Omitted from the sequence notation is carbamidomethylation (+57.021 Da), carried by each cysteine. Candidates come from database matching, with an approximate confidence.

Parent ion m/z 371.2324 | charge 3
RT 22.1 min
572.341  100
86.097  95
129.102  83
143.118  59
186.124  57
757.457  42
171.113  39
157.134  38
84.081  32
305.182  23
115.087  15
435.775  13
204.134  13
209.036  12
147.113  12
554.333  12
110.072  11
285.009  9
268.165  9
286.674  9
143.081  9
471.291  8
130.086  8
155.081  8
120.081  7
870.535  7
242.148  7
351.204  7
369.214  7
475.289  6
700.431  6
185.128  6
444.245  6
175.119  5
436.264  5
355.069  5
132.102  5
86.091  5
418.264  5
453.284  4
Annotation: y1 (147.11), y2 (204.13), y3 (305.18), y4 (418.26), y5 (475.29), y6 (572.34), y6++ (286.67), y7 (700.43), y8 (757.46), y9 (870.54), y9++ (435.78), y10++ (471.29), b2 (171.11), b3 (242.15), y1-H2O (129.10), y1-NH3 (130.09), y2-H2O (186.12), y6-H2O (554.33), a2 (143.12), int AA-CO (115.09), int AA (143.08), int PG (155.08), int AL-CO (157.13), int AL (185.13), int PGI (268.17), int PGIT (369.21), K-NH3 immonium (84.08), L/I immonium (86.10)
Suggested sequence: VAALGKPGITGK, 0.99
Calculated mass: 1110.6761 Da | Explained intensity: 90% | Bonds covered: 10 of 11 | Protein's organism: Trichuris suis | Precursor neutral mass: 1110.675 Da | Order not shown by the fragments: V1-A2

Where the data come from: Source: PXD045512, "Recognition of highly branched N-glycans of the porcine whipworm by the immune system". Organism: Trichuris suis. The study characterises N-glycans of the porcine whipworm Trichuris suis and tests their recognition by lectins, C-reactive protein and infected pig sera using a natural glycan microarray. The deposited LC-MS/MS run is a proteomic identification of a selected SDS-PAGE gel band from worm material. Digestion of the proteins employed trypsin. Instrument: Q Exactive.